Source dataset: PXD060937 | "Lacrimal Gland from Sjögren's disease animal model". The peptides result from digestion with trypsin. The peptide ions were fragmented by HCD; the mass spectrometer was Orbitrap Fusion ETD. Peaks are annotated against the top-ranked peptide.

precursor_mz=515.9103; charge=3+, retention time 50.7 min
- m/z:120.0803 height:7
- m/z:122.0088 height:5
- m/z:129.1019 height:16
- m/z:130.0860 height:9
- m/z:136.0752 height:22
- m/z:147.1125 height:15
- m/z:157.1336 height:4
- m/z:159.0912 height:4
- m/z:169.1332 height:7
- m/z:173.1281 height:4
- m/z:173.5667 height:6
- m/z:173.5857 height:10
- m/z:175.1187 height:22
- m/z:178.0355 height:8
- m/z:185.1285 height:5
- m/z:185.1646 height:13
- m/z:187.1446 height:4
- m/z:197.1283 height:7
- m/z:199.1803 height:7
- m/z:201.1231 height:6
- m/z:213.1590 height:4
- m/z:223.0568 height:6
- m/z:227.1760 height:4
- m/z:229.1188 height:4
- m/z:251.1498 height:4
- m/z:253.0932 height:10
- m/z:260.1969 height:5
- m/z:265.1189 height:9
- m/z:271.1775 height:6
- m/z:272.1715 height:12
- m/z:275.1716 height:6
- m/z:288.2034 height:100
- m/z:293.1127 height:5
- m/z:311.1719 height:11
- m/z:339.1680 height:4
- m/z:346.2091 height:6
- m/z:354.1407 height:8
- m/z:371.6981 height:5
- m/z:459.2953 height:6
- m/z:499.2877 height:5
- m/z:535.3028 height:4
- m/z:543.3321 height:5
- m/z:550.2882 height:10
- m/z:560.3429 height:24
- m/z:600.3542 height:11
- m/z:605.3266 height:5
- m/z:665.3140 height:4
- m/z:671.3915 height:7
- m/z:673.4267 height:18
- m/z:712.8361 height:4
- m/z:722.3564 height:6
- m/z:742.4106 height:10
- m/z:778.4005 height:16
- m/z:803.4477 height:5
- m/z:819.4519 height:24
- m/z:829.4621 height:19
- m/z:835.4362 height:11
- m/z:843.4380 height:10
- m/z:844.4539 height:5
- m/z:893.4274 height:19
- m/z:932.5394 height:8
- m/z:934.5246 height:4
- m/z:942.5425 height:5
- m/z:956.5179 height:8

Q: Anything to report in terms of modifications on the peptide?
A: Yes. The peptide carries the following: methylthio (MMTS) blocking on C1.

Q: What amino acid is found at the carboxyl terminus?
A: Lysine (K).

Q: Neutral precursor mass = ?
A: 1544.709 Da, from (m/z − 1.00728) × 3.

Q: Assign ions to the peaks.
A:
* 122.0088 = a1
* 129.1019 = y1-H2O
* 130.0860 = y1-NH3
* 147.1125 = y1
* 159.0912 = immonium W
* 223.0568 = a2
* 260.1969 = y2
* 272.1715 = y4^2
* 543.3321 = y4
* 600.3542 = y5
* 671.3915 = y6
* 742.4106 = y7
* 829.4621 = y8
* 942.5425 = y9

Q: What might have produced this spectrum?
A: C[Methylthio]TTDHISAAGPWLK (99%)